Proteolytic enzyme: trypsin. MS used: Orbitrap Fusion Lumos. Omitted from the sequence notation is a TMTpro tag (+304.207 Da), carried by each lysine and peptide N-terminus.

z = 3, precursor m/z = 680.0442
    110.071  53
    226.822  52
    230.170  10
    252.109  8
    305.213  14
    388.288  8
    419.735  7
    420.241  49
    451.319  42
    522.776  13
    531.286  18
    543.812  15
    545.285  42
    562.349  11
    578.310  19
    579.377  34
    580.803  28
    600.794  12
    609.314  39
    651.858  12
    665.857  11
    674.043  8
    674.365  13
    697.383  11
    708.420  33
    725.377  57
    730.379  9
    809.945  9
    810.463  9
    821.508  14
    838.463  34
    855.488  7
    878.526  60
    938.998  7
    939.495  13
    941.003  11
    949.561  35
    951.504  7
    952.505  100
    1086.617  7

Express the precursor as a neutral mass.
Using (m/z − 1.00728) × 3, the mass is 2037.111 Da.

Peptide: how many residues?
It contains 13 residues.

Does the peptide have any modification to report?
No, none.

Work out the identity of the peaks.
110.071 [H immonium], 252.109 [internal-NH], 305.213 [whole tag], 420.241 [b1], 451.319 [y1], 543.812 [y7(2+)], 545.285 [b7(2+)], 562.349 [y2-17], 578.310 [b3], 579.377 [y2], 580.803 [b8(2+)], 609.314 [b9(2+)], 665.857 [b10(2+)], 674.043 [parent-18(3+)], 674.365 [parent-17(3+)], 697.383 [a4], 708.420 [y3], 725.377 [b4], 730.379 [b11(2+)], 809.945 [y12(2+)], 810.463 [a5], 821.508 [y4], 838.463 [b5], 878.526 [y5], 949.561 [y6], 952.505 [b6], 1086.617 [y7]

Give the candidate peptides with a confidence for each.
DGTFINHAGLEQK
Match confidence: 0.99

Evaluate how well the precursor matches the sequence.
By calculation the m/z is 680.0453, which means an error of -1.6 ppm.

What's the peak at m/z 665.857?
The m/z 665.857 peak is b10(2+), meaning the first 10 residues (DGTFINHAGL), charge 2+.

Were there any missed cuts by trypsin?
Zero missed sites.